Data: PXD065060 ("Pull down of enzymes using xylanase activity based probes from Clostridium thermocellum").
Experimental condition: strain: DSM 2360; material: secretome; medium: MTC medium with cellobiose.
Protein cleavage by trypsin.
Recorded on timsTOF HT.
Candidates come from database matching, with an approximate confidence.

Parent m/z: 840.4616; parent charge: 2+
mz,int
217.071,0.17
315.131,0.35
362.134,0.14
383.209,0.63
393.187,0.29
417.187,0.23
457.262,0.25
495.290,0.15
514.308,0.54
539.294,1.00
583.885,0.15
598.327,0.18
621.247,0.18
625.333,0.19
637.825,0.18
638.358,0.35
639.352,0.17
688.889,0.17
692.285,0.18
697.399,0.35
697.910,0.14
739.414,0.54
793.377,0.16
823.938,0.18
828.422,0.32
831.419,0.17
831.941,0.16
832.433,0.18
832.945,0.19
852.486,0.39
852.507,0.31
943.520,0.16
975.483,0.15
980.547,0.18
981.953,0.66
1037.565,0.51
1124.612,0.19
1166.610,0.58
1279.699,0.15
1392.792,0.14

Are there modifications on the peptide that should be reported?
None.

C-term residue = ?
Lysine (K)

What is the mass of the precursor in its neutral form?
Result 1678.909 Da; calc: (m/z − 1.00728) × 2.

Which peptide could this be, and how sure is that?
WTLLEGQLTVPSHAK
Assignment confidence: confident, 99%

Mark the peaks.
- 539.294: y5
- 638.358: y6
- 739.414: y7
- 852.486: y8
- 980.547: y9
- 1037.565: y10
- 1166.610: y11
- 1279.699: y12
- 1392.792: y13
- 514.308: b4
- 828.422: b7
- 383.209: b3-18
- 625.333: b5-18
- 1124.612: b10-17
- 831.941: p-17^2
- 315.131: int. EGQ
- 393.187: int. PSHA
- 457.262: int. TLLE

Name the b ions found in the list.
b4 and b7.

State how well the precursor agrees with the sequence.
The computed m/z is 840.4594; the error is therefore +2.6 ppm.

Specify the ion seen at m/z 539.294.
What appears at m/z 539.294 is y5, namely the last 5 residues (PSHAK), charge 1+.

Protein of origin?
Beta-xylanase (Cthe_1838, A3DGI0), residues 141 to 155.